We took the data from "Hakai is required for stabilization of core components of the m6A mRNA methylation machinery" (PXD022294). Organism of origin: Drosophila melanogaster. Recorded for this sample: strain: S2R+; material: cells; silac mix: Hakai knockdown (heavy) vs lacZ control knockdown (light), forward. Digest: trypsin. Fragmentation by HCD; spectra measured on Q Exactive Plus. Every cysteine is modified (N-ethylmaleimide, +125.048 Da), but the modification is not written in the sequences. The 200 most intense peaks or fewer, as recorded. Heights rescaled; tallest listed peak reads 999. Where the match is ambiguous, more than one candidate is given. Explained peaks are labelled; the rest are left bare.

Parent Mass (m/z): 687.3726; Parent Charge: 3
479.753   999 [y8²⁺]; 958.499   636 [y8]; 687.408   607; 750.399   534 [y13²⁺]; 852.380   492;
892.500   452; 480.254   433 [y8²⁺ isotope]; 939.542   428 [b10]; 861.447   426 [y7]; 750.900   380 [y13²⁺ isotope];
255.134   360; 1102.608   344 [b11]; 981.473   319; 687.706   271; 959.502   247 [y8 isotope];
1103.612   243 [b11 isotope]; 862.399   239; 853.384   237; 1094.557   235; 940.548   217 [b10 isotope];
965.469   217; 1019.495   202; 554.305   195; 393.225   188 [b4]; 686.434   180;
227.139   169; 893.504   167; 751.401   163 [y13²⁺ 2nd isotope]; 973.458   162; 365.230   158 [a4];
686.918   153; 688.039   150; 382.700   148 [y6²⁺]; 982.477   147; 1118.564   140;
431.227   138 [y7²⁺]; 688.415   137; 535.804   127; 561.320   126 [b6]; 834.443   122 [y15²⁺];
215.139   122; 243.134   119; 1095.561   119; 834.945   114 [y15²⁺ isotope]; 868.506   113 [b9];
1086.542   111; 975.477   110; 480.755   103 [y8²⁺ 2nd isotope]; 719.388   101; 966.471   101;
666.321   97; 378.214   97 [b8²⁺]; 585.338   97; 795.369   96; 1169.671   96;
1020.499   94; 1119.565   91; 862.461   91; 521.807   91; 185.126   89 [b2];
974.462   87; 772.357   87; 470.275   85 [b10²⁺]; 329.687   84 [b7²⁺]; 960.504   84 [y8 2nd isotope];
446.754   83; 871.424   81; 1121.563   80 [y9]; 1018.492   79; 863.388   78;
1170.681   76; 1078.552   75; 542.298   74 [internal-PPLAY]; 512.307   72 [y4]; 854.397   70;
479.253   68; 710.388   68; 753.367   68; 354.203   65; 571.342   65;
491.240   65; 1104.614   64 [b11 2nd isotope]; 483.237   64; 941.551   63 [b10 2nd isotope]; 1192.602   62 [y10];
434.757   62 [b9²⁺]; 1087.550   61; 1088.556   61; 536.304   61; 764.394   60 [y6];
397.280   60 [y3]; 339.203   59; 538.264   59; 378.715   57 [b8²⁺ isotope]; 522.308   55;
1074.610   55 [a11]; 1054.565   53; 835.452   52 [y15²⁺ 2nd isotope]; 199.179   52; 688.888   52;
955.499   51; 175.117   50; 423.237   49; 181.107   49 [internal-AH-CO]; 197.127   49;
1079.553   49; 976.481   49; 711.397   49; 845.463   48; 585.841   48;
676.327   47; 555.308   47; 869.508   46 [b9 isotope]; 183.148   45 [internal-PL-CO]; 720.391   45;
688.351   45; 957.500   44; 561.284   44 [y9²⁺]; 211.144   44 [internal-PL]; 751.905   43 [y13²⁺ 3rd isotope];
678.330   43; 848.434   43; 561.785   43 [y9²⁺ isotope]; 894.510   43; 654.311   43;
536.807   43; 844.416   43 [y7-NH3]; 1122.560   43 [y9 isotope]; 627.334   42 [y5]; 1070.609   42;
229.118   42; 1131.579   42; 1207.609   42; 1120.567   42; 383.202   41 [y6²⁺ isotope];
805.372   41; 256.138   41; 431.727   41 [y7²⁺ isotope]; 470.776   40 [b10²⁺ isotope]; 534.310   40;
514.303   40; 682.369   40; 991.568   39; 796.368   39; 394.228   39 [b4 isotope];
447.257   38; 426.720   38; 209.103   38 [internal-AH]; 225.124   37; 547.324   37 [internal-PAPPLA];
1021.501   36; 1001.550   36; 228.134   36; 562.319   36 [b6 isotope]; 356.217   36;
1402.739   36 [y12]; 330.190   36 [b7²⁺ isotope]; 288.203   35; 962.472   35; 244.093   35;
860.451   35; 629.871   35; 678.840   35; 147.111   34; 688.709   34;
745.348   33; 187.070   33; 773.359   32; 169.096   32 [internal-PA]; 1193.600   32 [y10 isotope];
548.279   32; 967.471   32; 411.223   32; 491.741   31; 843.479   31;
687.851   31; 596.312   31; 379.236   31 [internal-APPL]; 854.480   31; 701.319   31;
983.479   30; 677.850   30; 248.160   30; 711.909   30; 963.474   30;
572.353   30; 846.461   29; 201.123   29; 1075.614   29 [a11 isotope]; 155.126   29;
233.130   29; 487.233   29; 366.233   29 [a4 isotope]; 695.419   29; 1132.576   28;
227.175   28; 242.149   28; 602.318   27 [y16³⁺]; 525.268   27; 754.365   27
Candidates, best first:
1) ALAHPAPPLAYPPHDDVIR[Label:13C(6)15N(4)] (near certain)
Modified residues: a heavy SILAC label on R19 | Calculated monoisotopic mass: 2059.0879 Da | Precursor mass error: +3.9 ppm | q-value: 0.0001 | Protein's organism: Drosophila melanogaster | Measured neutral mass: 2059.096 Da